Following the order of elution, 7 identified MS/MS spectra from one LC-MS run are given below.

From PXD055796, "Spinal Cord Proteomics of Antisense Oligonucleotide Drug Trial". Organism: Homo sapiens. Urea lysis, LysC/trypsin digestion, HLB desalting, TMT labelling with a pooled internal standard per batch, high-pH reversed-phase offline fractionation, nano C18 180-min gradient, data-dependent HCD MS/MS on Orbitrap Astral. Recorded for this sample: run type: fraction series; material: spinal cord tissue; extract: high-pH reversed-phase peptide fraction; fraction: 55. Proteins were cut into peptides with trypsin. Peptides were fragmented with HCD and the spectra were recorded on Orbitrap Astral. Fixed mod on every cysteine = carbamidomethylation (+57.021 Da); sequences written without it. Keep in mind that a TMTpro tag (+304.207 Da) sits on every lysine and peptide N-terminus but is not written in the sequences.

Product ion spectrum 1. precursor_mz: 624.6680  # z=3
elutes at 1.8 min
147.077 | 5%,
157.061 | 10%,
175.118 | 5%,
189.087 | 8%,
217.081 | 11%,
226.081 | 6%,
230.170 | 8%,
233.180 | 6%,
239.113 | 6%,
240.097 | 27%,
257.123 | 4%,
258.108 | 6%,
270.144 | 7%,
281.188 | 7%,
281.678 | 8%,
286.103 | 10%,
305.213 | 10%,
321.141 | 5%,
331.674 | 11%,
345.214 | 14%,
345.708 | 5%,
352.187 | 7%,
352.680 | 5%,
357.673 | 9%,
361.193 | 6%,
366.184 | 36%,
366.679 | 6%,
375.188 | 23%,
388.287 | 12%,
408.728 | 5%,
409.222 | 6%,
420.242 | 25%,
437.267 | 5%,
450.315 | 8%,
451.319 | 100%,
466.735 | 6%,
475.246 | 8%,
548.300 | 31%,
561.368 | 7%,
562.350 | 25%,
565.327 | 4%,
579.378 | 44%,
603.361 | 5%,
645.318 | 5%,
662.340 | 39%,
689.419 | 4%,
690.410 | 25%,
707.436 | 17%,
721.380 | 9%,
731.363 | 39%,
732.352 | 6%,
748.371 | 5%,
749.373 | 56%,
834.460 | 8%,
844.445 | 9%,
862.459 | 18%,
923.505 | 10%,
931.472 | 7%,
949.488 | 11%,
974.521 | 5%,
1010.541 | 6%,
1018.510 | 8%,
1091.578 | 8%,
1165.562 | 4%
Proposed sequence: DQNSLSSEQQK [very strong]
Calculated mass: 1870.9882 Da | Intensity explained: 71% | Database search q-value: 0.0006 | Protein: Lysophospholipid acyltransferase 5 (LPCAT3, Q6P1A2) | Organism: Homo sapiens | Order taken from the database: S7-E8
Identified fragments: int(SE-CO) = 189.087, int(SE) = 217.081, int(EQ-H2O) = 240.097, int(QQ) = 257.123, int(EQ) = 258.108, y2-NH3²⁺ = 281.678, tag ion = 305.213, y3-NH3²⁺ = 345.708, int(SLSS) = 375.188, b1 = 420.242, y1 = 451.319, b2 = 548.300, y2-H2O = 561.368, y2-NH3 = 562.350, y2 = 579.378, b3-NH3 = 645.318, b3 = 662.340, y3-NH3 = 690.410, y3 = 707.436, a4 = 721.380, b4-H2O = 731.363, b4-NH3 = 732.352, b4 = 749.373, a5 = 834.460, b5-H2O = 844.445, b5 = 862.459, y5 = 923.505, b6-H2O = 931.472, b6 = 949.488, y6 = 1010.541, b7-H2O = 1018.510, b8 = 1165.562

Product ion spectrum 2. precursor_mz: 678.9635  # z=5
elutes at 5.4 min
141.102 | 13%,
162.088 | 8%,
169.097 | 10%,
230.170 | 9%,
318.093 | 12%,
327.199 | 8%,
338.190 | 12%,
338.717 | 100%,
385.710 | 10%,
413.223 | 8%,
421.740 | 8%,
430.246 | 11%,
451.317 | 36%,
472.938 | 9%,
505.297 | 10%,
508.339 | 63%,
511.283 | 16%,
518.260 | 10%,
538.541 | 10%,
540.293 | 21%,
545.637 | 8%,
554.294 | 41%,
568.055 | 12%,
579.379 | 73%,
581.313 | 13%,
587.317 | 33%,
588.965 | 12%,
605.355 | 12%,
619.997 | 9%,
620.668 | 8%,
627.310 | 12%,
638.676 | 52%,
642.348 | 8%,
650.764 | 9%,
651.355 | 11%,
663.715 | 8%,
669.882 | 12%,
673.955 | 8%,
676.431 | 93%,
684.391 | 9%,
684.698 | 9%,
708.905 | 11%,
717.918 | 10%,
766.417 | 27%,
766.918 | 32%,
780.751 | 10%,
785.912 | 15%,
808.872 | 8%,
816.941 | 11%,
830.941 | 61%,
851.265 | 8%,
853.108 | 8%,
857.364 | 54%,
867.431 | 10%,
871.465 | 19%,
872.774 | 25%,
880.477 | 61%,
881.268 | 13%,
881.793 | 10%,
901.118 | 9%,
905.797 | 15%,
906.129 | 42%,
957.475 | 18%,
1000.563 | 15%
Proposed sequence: AEHQDKVDEVPGLSGQSDDVPAGK [very strong]
Calculated mass: 3389.7885 Da | Intensity explained: 66% | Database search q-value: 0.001 | Protein: Breast carcinoma-amplified sequence 1 (BCAS1, O75363) | Organism: Homo sapiens | Order taken from the database: A1-E2, D5-V7, P11-G12, L13-D19
Identified fragments: int(PA-CO) = 141.102, int(PA) = 169.097, int(SDD) = 318.093, y4²⁺ = 338.717, b4²⁺ = 385.710, y1 = 451.317, b7³⁺ = 472.938, b2 = 505.297, y2 = 508.339, b8³⁺ = 511.283, b9³⁺ = 554.294, y3 = 579.379, b10³⁺ = 587.317, b12³⁺ = 638.676, b3 = 642.348, y4 = 676.431, b7²⁺ = 708.905, b8²⁺ = 766.417, b8²⁺ 13C = 766.918, b9²⁺ = 830.941, b5-H2O = 867.431, b10-H2O²⁺ = 871.465, b19³⁺ = 872.774, b10²⁺ = 880.477, b20³⁺ = 905.797, b20³⁺ 13C = 906.129

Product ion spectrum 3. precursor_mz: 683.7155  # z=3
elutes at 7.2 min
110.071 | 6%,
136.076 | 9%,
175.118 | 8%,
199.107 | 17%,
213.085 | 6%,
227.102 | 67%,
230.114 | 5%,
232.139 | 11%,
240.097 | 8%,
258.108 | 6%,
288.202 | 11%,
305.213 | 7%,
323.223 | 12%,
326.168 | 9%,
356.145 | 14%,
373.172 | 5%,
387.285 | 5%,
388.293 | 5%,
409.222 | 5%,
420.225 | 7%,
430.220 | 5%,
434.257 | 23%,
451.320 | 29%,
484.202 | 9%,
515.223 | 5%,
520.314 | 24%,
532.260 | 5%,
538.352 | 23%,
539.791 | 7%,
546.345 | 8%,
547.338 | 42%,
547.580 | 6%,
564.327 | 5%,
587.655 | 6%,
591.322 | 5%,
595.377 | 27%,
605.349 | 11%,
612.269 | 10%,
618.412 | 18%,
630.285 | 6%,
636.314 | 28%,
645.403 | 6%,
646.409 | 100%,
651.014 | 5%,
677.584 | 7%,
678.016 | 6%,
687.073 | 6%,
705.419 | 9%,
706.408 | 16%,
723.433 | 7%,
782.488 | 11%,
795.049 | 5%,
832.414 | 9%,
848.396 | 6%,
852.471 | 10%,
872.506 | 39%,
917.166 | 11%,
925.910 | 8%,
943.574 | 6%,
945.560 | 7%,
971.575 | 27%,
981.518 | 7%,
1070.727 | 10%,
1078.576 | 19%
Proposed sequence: ELVPEVPEEQGSK [very strong]
Calculated mass: 2048.1287 Da | Intensity explained: 63% | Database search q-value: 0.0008 | Protein: Microtubule-associated protein 1A (MAP1A, P78559) | Organism: Homo sapiens | Order taken from the database: P4-E5
Identified fragments: int(PE-CO) = 199.107, int(PE) = 227.102, int(EQ-CO) = 230.114, int(EQ-H2O) = 240.097, int(EQ) = 258.108, tag ion = 305.213, int(PEE) = 356.145, b1 = 434.257, y1 = 451.320, int(PEEQ) = 484.202, y2 = 538.352, y7²⁺ = 539.791, b2 = 547.338, y3 = 595.377, a3 = 618.412, b3 = 646.409, y4-H2O = 705.419, y4-NH3 = 706.408, y4 = 723.433, y5 = 852.471, b5 = 872.506, a6 = 943.574, b6 = 971.575, y6 = 981.518, y7 = 1078.576

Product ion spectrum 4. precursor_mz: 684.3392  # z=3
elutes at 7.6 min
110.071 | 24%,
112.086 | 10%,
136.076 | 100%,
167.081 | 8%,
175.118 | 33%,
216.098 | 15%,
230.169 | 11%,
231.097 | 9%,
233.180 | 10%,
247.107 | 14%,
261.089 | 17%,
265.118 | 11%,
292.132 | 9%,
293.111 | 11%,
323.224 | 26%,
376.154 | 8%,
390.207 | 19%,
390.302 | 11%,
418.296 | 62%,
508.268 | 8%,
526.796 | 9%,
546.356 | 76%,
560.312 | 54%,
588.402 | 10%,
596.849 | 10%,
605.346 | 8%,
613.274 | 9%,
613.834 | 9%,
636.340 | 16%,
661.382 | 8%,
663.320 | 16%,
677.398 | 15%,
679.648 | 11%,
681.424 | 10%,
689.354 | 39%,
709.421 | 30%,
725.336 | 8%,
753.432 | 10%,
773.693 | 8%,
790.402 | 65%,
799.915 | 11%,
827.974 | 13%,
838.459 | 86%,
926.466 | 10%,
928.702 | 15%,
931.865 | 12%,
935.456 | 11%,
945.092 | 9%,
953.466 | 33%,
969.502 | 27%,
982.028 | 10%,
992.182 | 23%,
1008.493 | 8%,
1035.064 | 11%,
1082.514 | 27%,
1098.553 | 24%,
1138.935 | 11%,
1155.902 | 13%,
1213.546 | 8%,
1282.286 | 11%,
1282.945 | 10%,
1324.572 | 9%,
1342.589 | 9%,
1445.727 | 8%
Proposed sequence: IQYEMEYTEGISQR [very strong]
Calculated mass: 2050.0002 Da | Intensity explained: 64% | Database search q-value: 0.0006 | Protein: Mitochondrial fission factor (MFF, Q9GZY8) | Organism: Homo sapiens | Order taken from the database: G10-I11, S12-Q13
Identified fragments: immonium R-NH3 = 112.086, immonium Y = 136.076, y1 = 175.118, int(SQ) = 216.098, int(TE) = 231.097, int(YT-H2O) = 247.107, int(EM) = 261.089, int(YT) = 265.118, int(YE) = 293.111, y3 = 390.207, a1 = 390.302, b1 = 418.296, b2 = 546.356, y5 = 560.312, a3 = 681.424, y6 = 689.354, b3 = 709.421, y7 = 790.402, b4 = 838.459, y8-H2O = 935.456, y8 = 953.466, b5 = 969.502, y9 = 1082.514, y10 = 1213.546, y11-H2O = 1324.572, y11 = 1342.589

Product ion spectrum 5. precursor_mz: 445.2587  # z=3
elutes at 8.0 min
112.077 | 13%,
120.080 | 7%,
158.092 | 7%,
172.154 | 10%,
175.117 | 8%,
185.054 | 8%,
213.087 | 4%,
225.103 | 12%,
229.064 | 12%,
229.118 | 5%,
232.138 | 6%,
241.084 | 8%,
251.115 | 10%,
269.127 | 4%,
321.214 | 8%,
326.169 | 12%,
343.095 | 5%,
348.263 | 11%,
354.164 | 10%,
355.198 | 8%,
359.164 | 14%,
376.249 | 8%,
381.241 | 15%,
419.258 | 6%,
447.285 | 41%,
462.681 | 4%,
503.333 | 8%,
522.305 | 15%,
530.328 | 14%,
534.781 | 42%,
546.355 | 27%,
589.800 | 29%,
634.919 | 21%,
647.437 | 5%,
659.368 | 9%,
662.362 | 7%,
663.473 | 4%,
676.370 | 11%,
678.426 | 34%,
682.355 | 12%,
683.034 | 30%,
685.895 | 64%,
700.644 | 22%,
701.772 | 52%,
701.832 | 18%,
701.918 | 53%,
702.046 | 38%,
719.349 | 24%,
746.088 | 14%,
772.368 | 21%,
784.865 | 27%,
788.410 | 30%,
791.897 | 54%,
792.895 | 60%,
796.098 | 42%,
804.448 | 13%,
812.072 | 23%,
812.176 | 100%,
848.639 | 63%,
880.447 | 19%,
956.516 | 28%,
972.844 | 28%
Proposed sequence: AAVEELLER [strong]
Calculated mass: 1332.7574 Da | Intensity explained: 11% | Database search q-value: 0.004 | Protein: Tubulin-specific chaperone C (TBCC, Q15814) | Organism: Homo sapiens | Order taken from the database: L6-E8
Identified fragments: y1-NH3 = 158.092, y1 = 175.117, b1 = 376.249, b2 = 447.285, y4 = 530.328, b3 = 546.355, y5 = 659.368, y6 = 788.410

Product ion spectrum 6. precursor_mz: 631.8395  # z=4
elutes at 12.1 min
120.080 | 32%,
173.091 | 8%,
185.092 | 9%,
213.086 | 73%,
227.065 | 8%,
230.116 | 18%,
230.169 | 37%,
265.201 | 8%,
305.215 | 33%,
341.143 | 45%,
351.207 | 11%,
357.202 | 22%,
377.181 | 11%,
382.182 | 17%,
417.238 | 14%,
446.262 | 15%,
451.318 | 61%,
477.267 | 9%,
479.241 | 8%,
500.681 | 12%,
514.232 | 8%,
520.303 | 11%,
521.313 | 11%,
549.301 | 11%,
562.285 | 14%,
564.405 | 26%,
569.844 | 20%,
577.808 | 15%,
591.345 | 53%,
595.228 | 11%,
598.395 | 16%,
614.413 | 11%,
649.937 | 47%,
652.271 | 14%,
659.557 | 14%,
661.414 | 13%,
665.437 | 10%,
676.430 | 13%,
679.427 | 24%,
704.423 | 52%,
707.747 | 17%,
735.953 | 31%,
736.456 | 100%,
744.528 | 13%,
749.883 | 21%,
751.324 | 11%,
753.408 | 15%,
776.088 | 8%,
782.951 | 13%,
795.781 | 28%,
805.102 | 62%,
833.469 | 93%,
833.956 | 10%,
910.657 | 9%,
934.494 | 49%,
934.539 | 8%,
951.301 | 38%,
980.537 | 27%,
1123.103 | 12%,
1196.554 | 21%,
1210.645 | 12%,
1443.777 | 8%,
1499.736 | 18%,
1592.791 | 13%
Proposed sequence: SQALEFPDQPDIAEDLK [very strong]
Calculated mass: 2523.3354 Da | Intensity explained: 33% | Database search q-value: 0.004 | Protein: Calcium/calmodulin-dependent protein kinase kinase 2 (CAMKK2, Q96RR4) | Organism: Homo sapiens | Order taken from the database: S1-Q2, P7-E14
Identified fragments: immonium F = 120.080, tag ion = 305.215, int(PDQ) = 341.143, y1 = 451.318, b2 = 520.303, y2 = 564.405, b3 = 591.345, y3-H2O = 661.414, a4 = 676.430, y3 = 679.427, b4 = 704.423, b5 = 833.469, b6 = 980.537

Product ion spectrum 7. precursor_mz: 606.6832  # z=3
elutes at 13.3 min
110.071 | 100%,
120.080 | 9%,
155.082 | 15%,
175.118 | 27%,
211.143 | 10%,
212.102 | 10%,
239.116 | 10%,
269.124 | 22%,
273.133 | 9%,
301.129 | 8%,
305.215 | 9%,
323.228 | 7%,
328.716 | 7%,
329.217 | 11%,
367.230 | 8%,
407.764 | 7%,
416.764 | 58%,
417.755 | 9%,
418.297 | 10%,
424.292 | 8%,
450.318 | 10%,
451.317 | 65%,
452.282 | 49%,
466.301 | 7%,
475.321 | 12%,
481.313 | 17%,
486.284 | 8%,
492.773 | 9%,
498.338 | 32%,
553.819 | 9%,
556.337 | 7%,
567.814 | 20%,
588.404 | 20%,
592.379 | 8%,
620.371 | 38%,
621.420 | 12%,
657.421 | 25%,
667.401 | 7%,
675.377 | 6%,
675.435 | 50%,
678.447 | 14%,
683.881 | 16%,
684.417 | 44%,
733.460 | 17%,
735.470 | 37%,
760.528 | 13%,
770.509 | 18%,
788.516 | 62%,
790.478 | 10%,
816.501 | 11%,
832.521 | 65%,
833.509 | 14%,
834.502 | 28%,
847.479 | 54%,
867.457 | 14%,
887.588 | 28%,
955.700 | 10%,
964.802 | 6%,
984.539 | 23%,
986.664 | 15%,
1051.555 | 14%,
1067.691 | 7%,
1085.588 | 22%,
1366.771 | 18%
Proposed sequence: FPALTHYWPLIR [very strong]
Calculated mass: 1817.0313 Da | Intensity explained: 42% | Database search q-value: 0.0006 | Protein: Mineralization regulator ANKH (ANKH, Q9HCJ1) | Organism: Homo sapiens | Order taken from the database: P2-A3, P9-I11
Identified fragments: immonium H = 110.071, immonium F = 120.080, y1 = 175.118, int(PL) = 211.143, int(HY-CO) = 273.133, int(HY) = 301.129, tag ion = 305.215, b1 = 452.282, y4-NH3 = 481.313, b6²⁺ = 486.284, y7²⁺ = 492.773, y4 = 498.338, b7²⁺ = 567.814, a3 = 592.379, b3 = 620.371, y11²⁺ = 683.881, y5 = 684.417, b4 = 733.460, b5 = 834.502, y6 = 847.479, y7 = 984.539, y8 = 1085.588
Likely interfering peptide: LGLSLVVPGGGIK (3+, m/z 606.73): y1 = 451.317, b2 = 475.321, b3 = 588.404, y3 = 621.420, b4 = 675.435, y4 = 678.447, y5 = 735.470, b5 = 788.516, y6 = 832.521, b6 = 887.588